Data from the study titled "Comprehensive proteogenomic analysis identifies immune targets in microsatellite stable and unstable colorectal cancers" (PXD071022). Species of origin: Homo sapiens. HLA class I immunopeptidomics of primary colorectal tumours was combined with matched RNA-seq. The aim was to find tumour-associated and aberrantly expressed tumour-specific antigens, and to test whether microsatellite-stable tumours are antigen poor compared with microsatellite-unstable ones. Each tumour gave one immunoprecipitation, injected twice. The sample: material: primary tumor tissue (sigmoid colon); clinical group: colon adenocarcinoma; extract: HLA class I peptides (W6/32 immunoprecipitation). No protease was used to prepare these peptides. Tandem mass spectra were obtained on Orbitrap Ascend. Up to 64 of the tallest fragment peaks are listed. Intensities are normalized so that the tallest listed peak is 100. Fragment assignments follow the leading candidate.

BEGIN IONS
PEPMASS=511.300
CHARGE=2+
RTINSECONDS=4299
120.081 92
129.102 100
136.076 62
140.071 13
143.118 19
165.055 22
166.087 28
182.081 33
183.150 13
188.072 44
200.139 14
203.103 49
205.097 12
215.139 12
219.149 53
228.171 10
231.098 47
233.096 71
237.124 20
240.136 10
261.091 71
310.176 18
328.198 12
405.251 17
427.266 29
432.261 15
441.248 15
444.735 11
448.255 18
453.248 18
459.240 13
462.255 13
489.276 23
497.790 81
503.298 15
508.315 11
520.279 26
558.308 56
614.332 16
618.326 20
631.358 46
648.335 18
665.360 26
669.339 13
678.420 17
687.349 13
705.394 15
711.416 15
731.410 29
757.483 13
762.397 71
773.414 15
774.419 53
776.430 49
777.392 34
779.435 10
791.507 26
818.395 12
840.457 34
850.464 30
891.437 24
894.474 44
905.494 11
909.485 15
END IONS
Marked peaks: Y immonium (136.076); y1 (182.081); a2 (203.103); b2 (231.098); y2 (310.176); y4 (508.315); y6 (678.420); y7 (791.507)
Ranking: {"TEIAVVVKY": "highly likely"}
PTMs: none
Share of listed intensity explained: 14%
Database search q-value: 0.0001
From protein: Piezo-type mechanosensitive ion channel component 1 (PIEZO1, Q92508)
Observed mass: 1020.585 Da
Probable second peptide in the scan: MEMGAAKVW [z=2] - y1 (205.097); b2 (261.091); y3 (432.261); y4 (503.298); y6 (631.358); y7 (762.397); b8 (818.395); y8 (891.437)